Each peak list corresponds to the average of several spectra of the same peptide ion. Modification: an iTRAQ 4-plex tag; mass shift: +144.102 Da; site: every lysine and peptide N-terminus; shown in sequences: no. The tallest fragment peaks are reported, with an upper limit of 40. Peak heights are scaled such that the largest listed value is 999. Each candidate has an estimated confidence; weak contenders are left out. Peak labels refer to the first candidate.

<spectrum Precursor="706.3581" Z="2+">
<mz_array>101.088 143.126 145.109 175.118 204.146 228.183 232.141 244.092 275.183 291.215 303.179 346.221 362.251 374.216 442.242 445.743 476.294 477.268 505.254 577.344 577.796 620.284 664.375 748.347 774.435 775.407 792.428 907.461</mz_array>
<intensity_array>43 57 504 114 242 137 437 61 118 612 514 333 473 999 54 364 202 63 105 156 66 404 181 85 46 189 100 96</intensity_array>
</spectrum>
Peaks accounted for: 145.11 is tag ion, 204.15 is a1, 232.14 is b1, 244.09 is internal-DQ, 275.18 is a2, 291.22 is y1, 303.18 is b2, 346.22 is a3, 362.25 is y2, 374.22 is b3, 476.29 is y3, 477.27 is a4, 505.25 is b4, 577.34 is y4, 620.28 is b5, 664.38 is y5, 748.35 is b6, 775.41 is y6-NH3, 792.43 is y6, 907.46 is y7
Candidate peptides: {"SAAMDQSTNAK": "high"}
Modifications: only the fixed ones
Matched intensity: 87%
Source protein: Translocase of chloroplast 159, chloroplastic (TOC159, O81283)
Residues: 915-925
Taxon: Arabidopsis thaliana
Order not fixed by the main ion series: none

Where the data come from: The sample was taken from Arabidopsis thaliana. How were the ions fragmented? By HCD.